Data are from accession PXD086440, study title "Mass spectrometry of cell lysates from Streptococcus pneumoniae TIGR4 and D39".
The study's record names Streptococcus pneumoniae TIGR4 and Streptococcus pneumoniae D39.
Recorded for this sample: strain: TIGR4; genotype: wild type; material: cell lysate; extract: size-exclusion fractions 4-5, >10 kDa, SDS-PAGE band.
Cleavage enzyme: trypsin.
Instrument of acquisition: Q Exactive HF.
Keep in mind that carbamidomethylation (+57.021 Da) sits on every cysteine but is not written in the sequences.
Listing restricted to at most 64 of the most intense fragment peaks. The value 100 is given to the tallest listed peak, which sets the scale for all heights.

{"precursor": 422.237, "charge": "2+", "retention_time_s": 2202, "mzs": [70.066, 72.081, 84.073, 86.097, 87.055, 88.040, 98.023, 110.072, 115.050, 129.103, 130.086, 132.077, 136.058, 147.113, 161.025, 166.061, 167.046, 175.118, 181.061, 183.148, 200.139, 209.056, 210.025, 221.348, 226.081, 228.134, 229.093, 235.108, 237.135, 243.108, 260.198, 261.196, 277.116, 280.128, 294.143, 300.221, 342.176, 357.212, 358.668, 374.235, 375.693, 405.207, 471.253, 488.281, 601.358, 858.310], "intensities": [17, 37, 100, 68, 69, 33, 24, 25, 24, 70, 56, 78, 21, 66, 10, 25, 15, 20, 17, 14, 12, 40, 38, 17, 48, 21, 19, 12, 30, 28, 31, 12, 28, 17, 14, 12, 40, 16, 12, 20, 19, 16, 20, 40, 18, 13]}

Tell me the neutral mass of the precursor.
With 1.00728 as the proton mass, (m/z − 1.00728) × 2 = 842.459 Da.

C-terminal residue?
K, that is, lysine.

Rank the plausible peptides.
NQLNNLK
Est. probability: 0.99

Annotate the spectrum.
mz,ion
147.11,y1
260.20,y2
374.24,y3
488.28,y4
601.36,y5
243.11,b2
129.10,y1-H2O
130.09,y1-NH3
357.21,y3-NH3
471.25,y4-NH3
226.08,b2-NH3
87.06,a1
342.18,internal-LNN
86.10,imm(L/I)

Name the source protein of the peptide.
Exported hydrophilic protein (SPD_1241, A0A0H2ZQC9, Streptococcus pneumoniae), residues 100 to 106.

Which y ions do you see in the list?
y1, y2, y3, y4 and y5.

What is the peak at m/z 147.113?
The m/z 147.113 peak is y1, meaning the last residue (K), charge 1+.

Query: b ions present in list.
b2.